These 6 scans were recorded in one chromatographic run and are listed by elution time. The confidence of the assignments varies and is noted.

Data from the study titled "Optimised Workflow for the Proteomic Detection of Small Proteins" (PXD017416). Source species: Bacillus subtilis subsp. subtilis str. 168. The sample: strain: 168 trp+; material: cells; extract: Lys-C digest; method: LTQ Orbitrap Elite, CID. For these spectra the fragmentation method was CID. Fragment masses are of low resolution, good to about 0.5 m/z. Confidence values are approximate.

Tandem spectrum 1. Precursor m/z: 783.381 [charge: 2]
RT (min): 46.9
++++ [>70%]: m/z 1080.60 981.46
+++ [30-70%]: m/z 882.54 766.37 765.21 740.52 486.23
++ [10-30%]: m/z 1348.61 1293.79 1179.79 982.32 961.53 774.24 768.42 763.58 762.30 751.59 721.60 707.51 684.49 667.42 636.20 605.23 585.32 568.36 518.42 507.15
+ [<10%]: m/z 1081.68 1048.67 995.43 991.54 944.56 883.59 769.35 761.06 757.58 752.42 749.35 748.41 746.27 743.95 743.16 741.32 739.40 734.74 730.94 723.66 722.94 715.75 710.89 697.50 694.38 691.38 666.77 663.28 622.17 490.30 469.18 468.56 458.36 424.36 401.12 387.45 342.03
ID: [+57.0215]-SGANVVVNYSGNEAK, weak, 55%; else another sequence or form, weak, 45%
Annotated peaks: a5 (458.36), b5-17 (469.18), b5 (486.23), y5 (518.42), b6-17 (568.36), b6 (585.32), y6 (605.23), b7-17 (667.42), b7 (684.49), y7 (768.42), precursor-18^2 (774.24), y8 (882.54), y8 iso1 (883.59), b9-17 (944.56), b9 (961.53), y9 (981.46), y9 iso1 (982.32), b10 (1048.67), y10 (1080.60), y10 iso1 (1081.68), y11 (1179.79), y12 (1293.79), b13 (1348.61)

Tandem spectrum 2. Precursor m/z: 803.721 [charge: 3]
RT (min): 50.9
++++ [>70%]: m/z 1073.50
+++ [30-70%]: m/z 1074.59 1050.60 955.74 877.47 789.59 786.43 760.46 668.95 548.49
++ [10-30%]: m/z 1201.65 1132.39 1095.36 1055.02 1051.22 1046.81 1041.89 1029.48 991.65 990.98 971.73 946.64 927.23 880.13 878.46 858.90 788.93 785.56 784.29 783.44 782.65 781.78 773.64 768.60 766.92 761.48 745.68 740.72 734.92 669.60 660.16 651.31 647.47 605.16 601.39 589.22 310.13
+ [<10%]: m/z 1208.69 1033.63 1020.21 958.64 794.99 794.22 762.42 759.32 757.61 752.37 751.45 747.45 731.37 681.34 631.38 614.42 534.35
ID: [+43.0058]-EQQAGHTYHIKPVPEPEDYK, moderate, 80%; else another sequence or form, very weak, 20%
Annotated peaks: y2 (310.13), b9^2 (548.49), y10^2 (601.39), b10^2 (605.16), y5 (651.31), b11^2 (668.95), b13^2 (766.92), y7 (877.47), y7 iso1 (878.46), b15^2 (880.13), y15^2 (927.23), y16^2 (955.74), y17^2 (990.98), b18^2 (1050.60), y18^2 (1055.02), y9 (1073.50), y9 iso1 (1074.59), b9 (1095.36), b19^2 (1132.39), y10 (1201.65), b10 (1208.69)

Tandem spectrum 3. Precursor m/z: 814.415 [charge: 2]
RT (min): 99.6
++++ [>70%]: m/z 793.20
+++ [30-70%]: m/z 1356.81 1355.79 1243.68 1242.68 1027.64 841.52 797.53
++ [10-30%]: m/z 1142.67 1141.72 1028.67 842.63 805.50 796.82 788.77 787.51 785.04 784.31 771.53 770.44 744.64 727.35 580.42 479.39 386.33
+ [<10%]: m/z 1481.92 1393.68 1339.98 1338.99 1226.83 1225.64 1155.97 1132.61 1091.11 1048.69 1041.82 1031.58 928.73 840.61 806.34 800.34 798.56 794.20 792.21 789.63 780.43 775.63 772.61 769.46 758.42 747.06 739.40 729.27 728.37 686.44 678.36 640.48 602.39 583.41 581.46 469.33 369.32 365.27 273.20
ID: TK[+43.0058]ITNWNFTNFAK, moderate, 75%; else [+43.0058]-TKITNWNFTNFAK, very weak, 15%
Annotated peaks under the best match: b2 (273.20), y3 (365.27), b3-17 (369.32), b3 (386.33), b4-18 (469.33), y4 (479.39), y5 (580.42), y5 iso1 (581.46), b5-18 (583.41), y11^2 (678.36), y6 (727.35), y6 iso1 (728.37), b6-18 (769.46), b6-17 (770.44), b6 (787.51), precursor-18^2 (805.50), y7 (841.52), y7 iso1 (842.63), y8 (1027.64), y8 iso1 (1028.67), b8-17 (1031.58), b8 (1048.69), b9-17 (1132.61), y9 (1141.72), y9 iso1 (1142.67), y10-17 (1225.64), y10-17 iso1 (1226.83), y10 (1242.68), y10 iso1 (1243.68), y11 (1355.79), y11 iso1 (1356.81), b11-17 (1393.68), b12 (1481.92)

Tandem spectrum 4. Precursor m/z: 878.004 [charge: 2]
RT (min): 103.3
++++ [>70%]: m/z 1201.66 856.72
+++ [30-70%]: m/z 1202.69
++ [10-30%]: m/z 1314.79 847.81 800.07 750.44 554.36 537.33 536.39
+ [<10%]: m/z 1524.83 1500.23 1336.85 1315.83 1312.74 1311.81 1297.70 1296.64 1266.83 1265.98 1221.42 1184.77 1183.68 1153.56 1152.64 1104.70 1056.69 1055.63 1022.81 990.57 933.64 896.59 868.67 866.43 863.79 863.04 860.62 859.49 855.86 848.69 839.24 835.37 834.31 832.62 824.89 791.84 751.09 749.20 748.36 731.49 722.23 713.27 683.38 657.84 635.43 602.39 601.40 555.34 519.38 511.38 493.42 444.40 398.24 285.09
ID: [+43.0058]-LVGKLPNGTTATDLALK, strong, 90%
Matched intensity: 57%
Annotated peaks: a3 (285.09), y4 (444.40), b5-18 (536.39), b5-17 (537.33), b5 (554.36), b5 iso1 (555.34), y12^2 (601.40), y13^2 (657.84), y7 (731.49), b7-17 (748.36), y15^2 (750.44), y16^2 (800.07), y8 (832.62), y10 (990.57), y11 (1104.70), y12-18 (1183.68), y12-17 (1184.77), y12 (1201.66), y12 iso1 (1202.69), b13 (1311.81), y13 (1314.79), y13 iso1 (1315.83)

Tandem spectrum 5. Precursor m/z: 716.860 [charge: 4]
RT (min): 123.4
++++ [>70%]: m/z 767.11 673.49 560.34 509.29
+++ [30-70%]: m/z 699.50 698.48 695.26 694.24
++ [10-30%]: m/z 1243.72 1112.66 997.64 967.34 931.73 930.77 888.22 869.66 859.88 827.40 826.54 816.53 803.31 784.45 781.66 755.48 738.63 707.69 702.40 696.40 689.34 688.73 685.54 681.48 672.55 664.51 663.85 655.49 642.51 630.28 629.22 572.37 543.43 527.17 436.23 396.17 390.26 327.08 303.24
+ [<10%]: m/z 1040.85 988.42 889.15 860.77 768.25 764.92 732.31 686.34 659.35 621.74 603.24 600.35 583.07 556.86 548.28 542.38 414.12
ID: NDENVLVFGEDVGVNGGVFRATEGLQK with an M+1 precursor, weak, 50%; else NDENVLVFGEDVGVN[+0.9840]GGVFRATEGLQK, very weak, 35%; else another sequence or form, very weak, 15%
Annotated peaks under the best match: b5 (572.37), y17^3 (583.07), y11^2 (603.24), y13^2 (689.34), y20^3 (694.24), b13^2 (695.26), y14^2 (738.63), y22^3 (764.92), y15^2 (767.11), b7 (784.45), y16^2 (816.53), y19^2 (967.34), b9 (988.42), y20^2 (1040.85)

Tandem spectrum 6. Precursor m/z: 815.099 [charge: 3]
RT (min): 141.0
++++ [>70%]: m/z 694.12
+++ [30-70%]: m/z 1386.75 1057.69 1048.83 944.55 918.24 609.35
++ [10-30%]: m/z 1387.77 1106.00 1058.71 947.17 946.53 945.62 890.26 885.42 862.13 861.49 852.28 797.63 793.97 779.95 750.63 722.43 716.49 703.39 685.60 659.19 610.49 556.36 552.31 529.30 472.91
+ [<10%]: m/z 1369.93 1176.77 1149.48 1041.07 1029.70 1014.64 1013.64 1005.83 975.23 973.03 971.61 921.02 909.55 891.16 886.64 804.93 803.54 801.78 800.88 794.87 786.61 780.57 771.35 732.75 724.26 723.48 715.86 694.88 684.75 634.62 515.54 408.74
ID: ARAAADFLQIPLYQYLGGFNSK, very strong, 99%
Matched intensity: 68%
Annotated peaks: b8^2 (408.74), b9^2 (472.91), b10^2 (529.30), y5 (552.31), b6 (556.36), y6 (609.35), y6 iso1 (610.49), b12^2 (634.62), y12^2 (694.12), b7 (703.39), b13^2 (715.86), y7 (722.43), y7 iso1 (723.48), y13^2 (750.63), b14^2 (779.95), b15^2 (861.49), y8 (885.42), b16^2 (918.24), b9 or y16^2 (944.55), b18^2 (975.23), y9 (1013.64), y9 iso1 (1014.64), b19^2 (1048.83), b10 (1057.69), b10 iso1 (1058.71), b20^2 (1106.00), y12 (1386.75), y12 iso1 (1387.77)